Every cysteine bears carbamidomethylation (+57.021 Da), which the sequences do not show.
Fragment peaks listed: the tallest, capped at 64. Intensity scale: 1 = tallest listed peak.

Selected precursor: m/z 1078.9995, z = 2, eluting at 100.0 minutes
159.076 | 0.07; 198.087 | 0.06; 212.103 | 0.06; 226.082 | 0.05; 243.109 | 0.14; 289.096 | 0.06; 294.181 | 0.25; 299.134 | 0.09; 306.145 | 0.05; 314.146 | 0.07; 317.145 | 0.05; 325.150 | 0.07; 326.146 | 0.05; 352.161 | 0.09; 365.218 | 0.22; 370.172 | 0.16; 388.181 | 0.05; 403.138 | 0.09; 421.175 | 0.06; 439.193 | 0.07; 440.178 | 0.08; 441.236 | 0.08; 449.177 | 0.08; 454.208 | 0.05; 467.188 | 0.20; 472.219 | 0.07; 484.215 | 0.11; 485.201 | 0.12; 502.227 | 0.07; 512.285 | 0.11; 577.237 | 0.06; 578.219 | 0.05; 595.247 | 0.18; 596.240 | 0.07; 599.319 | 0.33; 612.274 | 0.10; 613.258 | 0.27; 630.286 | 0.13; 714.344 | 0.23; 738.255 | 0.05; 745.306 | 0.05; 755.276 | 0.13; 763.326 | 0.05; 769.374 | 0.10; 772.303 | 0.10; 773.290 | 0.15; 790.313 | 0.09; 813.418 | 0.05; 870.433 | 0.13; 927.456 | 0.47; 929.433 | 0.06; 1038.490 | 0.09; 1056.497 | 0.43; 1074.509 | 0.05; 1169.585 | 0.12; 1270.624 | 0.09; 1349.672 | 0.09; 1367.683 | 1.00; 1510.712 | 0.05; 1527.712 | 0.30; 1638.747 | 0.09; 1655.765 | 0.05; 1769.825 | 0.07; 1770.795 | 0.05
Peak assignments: 1367.683 -> y_13, 927.456 -> y_9, 1056.497 -> y_10, 599.319 -> y_5, 1527.712 -> y_14, 613.258 -> b_7-NH3, 294.181 -> y_2, 714.344 -> y_6, 365.218 -> y_3, 370.172 -> b_5-H2O, 773.290 -> b_8-NH3, 243.109 -> int. NQ, 630.286 -> b_7, 870.433 -> y_8, 1169.585 -> y_11, 485.201 -> b_6-NH3, 512.285 -> y_4, 484.215 -> b_6-H2O, 612.274 -> b_7-H2O, 772.303 -> b_8-H2O, 403.138 -> int. NQC, 1038.490 -> y_10-H2O, 790.313 -> b_8, 1349.672 -> y_13-H2O, 1270.624 -> y_12, 1638.747 -> y_15-NH3, 299.134 -> b_4-H2O, 441.236 -> int. PTIE, 1769.825 -> y_16, 502.227 -> b_6, 472.219 -> int. CPTI, 159.076 -> b_2, 314.146 -> int. ANQ, 289.096 -> int. QC, 198.087 -> b_3-H2O, 317.145 -> b_4, 306.145 -> int. SFA, 1655.765 -> y_15, 813.418 -> y_7, 388.181 -> b_5
Peptide candidates:
1) GTGTANQCPTIEGGVDSFAFK | 0.99
Modified residues: only the fixed ones; Monoisotopic mass: 2155.9844 Da; Cleavages seen: 17 of 20; Stretches of unproven order: G1-T2, G3-T4, F20-K21

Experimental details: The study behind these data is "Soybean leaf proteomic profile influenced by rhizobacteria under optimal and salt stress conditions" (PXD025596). Origin (species): Glycine max. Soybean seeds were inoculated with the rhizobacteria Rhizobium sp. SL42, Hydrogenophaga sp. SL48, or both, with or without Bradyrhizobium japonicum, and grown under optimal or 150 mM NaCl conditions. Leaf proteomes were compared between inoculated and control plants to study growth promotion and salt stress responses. The proteins had been digested by trypsin. MS/MS acquired on Q Exactive HF.